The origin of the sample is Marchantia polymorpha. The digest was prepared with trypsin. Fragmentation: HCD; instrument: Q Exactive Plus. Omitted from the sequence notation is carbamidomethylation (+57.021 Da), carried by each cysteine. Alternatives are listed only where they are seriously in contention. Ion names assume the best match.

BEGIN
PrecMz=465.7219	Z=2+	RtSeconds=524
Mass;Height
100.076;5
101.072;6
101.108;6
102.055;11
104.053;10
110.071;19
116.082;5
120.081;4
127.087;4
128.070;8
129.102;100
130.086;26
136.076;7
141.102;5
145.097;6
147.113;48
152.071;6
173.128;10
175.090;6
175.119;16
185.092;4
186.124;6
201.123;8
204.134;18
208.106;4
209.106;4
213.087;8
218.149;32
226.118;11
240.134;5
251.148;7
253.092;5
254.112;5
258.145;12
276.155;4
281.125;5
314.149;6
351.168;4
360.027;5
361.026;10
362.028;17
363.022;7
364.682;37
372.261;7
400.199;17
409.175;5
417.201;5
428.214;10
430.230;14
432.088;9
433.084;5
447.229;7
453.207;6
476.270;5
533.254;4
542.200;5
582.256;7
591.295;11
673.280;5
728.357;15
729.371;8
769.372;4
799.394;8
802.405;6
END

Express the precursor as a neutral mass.
Mass (neutral) 929.429 Da, computed as (m/z − 1.00728) × 2.

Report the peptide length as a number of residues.
It contains 8 residues.

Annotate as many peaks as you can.
147.11 y_1, 276.16 y_2, 476.27 y_4, 591.30 y_5, 728.36 y_6, 364.68 y_6 2+, 799.39 y_7, 400.20 y_7 2+, 542.20 b_5, 129.10 y_1-H2O, 130.09 y_1-NH3, 258.15 y_2-H2O, 175.09 a_2, 453.21 HDSI internal, 101.11 Imm-K, 102.06 Imm-E, 104.05 Imm-M, 110.07 Imm-H

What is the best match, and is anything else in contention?
MAHDSIEK [very strong]

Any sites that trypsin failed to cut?
Count: 0.

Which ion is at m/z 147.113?
Ion y_1 is the peak at m/z 147.113: the last residue (K), charge 1+.